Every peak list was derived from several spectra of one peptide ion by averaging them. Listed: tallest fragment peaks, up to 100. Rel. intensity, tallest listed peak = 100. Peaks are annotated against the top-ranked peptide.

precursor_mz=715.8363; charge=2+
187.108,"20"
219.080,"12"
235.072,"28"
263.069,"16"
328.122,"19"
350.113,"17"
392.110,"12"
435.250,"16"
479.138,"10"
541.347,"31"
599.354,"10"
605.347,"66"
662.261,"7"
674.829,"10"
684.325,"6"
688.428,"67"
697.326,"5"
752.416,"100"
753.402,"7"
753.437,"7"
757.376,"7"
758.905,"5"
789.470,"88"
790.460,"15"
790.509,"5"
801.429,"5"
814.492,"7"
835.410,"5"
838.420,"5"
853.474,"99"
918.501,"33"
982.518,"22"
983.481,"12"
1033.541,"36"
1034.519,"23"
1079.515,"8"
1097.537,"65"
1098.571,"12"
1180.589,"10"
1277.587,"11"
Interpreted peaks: 435.250 y3, 605.347 y5, 752.416 y6, 853.474 y7, 982.518 y8, 1097.537 y9, 187.108 b2, 541.347 y5-CH4SO, 688.428 y6-CH4SO, 789.470 y7-CH4SO, 918.501 y8-CH4SO, 1033.541 y9-CH4SO, 1079.515 y9-H2O, 1180.589 y10-CH4SO, 235.072 int SM(ox), 263.069 int M(ox)D, 392.110 int M(ox)DE, 790.460 y7-CH4SO isotope
Likeliest peptide: VSM(ox)DETFGLM(ox)LR
Confidence: almost certain
Elemental formula: C60H99N15O21S2
Matched intensity: 78%
Backbone bonds with an ion: 7 of 11

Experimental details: Source species: Zea mays. Frag. method: CID.